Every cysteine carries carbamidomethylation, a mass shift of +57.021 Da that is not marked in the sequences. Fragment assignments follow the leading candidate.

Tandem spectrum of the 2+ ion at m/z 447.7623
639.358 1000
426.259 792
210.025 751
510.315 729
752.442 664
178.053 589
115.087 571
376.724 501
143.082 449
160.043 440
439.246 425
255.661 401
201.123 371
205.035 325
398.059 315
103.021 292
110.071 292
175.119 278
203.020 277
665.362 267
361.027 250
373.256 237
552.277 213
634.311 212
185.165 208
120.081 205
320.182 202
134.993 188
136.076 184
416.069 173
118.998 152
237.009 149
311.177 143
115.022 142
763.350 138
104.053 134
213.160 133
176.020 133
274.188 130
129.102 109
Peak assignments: 175.119 (y1), 274.188 (y2), 373.256 (y3), 510.315 (y4), 255.661 (y4²⁺), 639.358 (y5), 320.182 (y5²⁺), 752.442 (y6), 376.724 (y6²⁺), 143.082 (b1), 115.087 (a1), 439.246 (parent-NH3²⁺), 110.071 (immonium H)
Peptide: (+43.01)-VLEHVVR, good, 90%
PTMs: carbamylation on the N-terminus; Chemical formula: C39H67N13O11; Explained intensity: 45%; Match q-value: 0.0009; Measured neutral mass: 893.510 Da; Residues the ladder does not order: none

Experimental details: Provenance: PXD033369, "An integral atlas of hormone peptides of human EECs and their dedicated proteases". The sample was prepared from Homo sapiens. The sample: genotype: CPE knockout. The digestion used trypsin. MS/MS acquired on Orbitrap Exploris 480.